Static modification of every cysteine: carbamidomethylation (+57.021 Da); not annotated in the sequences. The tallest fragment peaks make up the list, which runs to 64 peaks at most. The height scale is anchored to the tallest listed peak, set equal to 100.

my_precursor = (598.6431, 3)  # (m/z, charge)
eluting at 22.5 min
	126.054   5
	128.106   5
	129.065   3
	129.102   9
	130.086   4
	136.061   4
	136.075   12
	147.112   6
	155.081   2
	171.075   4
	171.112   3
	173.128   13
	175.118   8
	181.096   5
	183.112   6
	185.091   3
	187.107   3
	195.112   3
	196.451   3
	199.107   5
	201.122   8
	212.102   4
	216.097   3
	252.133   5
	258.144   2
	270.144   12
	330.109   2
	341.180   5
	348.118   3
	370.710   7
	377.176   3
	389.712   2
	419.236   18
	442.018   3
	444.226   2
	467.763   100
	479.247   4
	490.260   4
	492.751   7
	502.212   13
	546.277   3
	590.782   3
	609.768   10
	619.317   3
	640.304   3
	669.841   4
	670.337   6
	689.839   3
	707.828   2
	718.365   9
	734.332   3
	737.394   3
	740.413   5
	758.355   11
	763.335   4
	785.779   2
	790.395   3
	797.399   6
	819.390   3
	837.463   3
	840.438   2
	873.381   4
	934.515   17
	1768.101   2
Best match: VTSAPTTSDPPPGTGRPR
Match confidence: good
PTMs: none
Precursor mass error: +0.4 ppm
Explained intensity: 63%
Bond coverage: 8 of 17
Organism: Sparus aurata
Residues whose order the peaks leave open: V1-T2, S3-A4, T7-D9, P12-P17
Ion assignments: internal PG 155.081, internal PT-CO 171.112, a2+ 173.128, y1+ 175.118, internal PT-H2O 181.096, b2-H2O+ 183.112, internal PP 195.112, internal PT 199.107, b2+ 201.122, internal GTG 216.097, internal PPG 252.133, b3-H2O+ 270.144, b4-H2O+ 341.180, y7++ 370.710, y8++ 419.236, y9++ 467.763, internal PTTSD 502.212, y12++ 619.317, y13++ 669.841, y13++ 13C 670.337, y14++ 718.365, y7+ 740.413, y16++ 797.399, y8+ 837.463, y9+ 934.515

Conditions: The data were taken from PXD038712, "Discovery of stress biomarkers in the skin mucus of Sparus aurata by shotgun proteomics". Sample origin: Sparus aurata. Conditions of this sample: material: skin mucus; treatment: hypoxia. Proteins were proteolysed with trypsin. The instrument used was Q Exactive.